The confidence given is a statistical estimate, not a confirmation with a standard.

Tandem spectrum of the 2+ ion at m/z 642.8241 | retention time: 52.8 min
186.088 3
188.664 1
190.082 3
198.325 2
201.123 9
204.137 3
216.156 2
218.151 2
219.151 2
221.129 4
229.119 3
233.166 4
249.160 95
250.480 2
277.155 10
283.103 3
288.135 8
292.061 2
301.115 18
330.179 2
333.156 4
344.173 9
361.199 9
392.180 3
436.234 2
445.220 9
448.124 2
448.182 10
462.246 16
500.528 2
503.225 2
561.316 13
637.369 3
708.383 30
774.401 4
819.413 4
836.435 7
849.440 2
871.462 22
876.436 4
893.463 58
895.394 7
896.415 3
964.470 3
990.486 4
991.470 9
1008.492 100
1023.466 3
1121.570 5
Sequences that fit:
1. YIDGQFVTWR	99%
Calculated monoisotopic mass: 1283.6299 Da | Neutral mass: 1283.634 Da | Peptide ends: one end was not made by the enzyme
Identified fragments:
int(GQ)	186.088
int(VT)	201.123
int(ID)	229.119
a2	249.160
b2	277.155
int(TW)	288.135
int(DGQ)	301.115
int(GQF)	333.156
y2-NH3	344.173
y2	361.199
b3	392.180
y3-NH3	445.220
int(DGQF)	448.182
y3	462.246
y4	561.316
y5	708.383
y6-NH3	819.413
y6	836.435
y7-NH3	876.436
y7	893.463
y8-H2O	990.486
y8-NH3	991.470
y8	1008.492
y9	1121.570

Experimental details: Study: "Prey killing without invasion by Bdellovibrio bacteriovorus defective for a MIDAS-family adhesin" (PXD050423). Sample details: organism: Escherichia coli prey with Bdellovibrio bacteriovorus predator; strain: B. bacteriovorus HD100 Δbd0875 on E. coli S17-1; material: empty bdelloplasts enriched by Percoll gradient; genotype: predator deletion of bd0875 (MIDAS adhesin). Cleaved with trypsin. Fragmentation: HCD; instrument: Q Exactive.